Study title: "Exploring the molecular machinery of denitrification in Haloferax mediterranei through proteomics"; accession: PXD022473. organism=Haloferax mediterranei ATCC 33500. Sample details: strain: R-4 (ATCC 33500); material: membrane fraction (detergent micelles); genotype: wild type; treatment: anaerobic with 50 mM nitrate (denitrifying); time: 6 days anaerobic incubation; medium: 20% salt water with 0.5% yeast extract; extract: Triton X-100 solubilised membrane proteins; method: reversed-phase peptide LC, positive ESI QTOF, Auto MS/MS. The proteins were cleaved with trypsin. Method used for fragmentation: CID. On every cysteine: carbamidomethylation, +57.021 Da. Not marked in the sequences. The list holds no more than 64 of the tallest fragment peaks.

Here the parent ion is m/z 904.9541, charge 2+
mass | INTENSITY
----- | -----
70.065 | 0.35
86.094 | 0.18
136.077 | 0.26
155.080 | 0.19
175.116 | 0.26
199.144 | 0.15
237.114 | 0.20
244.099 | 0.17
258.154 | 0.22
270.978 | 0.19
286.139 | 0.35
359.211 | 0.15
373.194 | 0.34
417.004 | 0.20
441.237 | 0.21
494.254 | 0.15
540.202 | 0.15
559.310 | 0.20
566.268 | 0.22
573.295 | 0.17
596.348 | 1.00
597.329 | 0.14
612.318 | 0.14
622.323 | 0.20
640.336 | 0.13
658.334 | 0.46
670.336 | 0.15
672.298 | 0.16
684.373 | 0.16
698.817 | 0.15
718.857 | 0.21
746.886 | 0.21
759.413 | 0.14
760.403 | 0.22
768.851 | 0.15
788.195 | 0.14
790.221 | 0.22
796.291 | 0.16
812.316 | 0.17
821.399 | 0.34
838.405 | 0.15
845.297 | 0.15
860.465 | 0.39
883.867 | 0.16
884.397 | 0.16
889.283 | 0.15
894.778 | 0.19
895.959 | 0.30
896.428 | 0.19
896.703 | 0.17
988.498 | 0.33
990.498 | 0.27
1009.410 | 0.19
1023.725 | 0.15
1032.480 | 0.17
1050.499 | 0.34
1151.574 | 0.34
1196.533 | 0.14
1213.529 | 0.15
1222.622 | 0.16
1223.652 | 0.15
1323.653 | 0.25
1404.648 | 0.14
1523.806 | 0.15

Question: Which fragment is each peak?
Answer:
175.116,y1
596.348,y6
759.413,y7
860.465,y8
988.498,y9
1151.574,y10
1222.622,y11
1323.653,y12
1523.806,y14
286.139,b3
658.334,b7
821.399,b8
1050.499,b10
640.336,b7-H2O
1032.480,b10-H2O
1196.533,b11-NH3
895.959,p-H2O++
896.428,p-NH3++
155.080,int PG
70.065,imm P
86.094,imm L/I
136.077,imm Y

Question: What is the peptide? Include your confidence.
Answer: DGLSLTAYQTYPGGPLR
How sure: high, 90%
Other possibilities: none close

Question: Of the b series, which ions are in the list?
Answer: b3, b7, b8 and b10.

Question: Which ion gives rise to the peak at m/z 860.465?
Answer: Assignment for m/z 860.465: y8, i.e. the last 8 residues (TYPGGPLR), charge 1+.

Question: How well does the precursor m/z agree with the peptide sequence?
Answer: Calculation gives m/z 904.9625, hence an error of -9.3 ppm.

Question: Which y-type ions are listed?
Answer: y1, y6, y7, y8, y9, y10, y11, y12 and y14.